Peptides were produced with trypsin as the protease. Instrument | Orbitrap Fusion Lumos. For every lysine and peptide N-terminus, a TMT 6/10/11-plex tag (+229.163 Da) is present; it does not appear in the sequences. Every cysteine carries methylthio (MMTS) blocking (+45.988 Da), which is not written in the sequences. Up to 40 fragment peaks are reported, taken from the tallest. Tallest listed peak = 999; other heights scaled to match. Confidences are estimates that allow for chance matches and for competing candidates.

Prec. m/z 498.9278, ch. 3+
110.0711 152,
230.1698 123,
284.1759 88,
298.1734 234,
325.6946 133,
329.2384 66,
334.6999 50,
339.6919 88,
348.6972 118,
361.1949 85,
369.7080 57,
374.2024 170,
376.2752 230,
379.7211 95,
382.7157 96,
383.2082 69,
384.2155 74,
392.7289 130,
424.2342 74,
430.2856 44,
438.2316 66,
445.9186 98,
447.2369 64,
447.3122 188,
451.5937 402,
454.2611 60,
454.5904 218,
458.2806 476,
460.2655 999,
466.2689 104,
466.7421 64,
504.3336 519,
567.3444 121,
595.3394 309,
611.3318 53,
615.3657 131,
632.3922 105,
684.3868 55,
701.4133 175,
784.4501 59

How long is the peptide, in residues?
9 amino acid residues.

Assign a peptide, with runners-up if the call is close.
VEHTS(+79.97)QGAK
Confidence: strong, 90%
Other possibilities: VEHT(+79.97)SQGAK, very weak, 5%
These differ only in where the modification sits.

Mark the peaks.
y3 at 504.3336; b2 at 458.2806; b3 at 595.3394; b3²⁺ at 298.1734; y1 at 376.2752; y2 at 447.3122; y5-H3PO4 at 701.4133; immonium H at 110.0711; y4-NH3 at 615.3657; intact tag at 230.1698; a3 at 567.3444; b4²⁺ at 348.6972; y4 at 632.3922; precursor-H3PO4³⁺ at 466.2689; b4-H2O²⁺ at 339.6919; b5-H3PO4²⁺ at 383.2082; b1 at 329.2384; b6-H3PO4²⁺ at 447.2369; a2 at 430.2856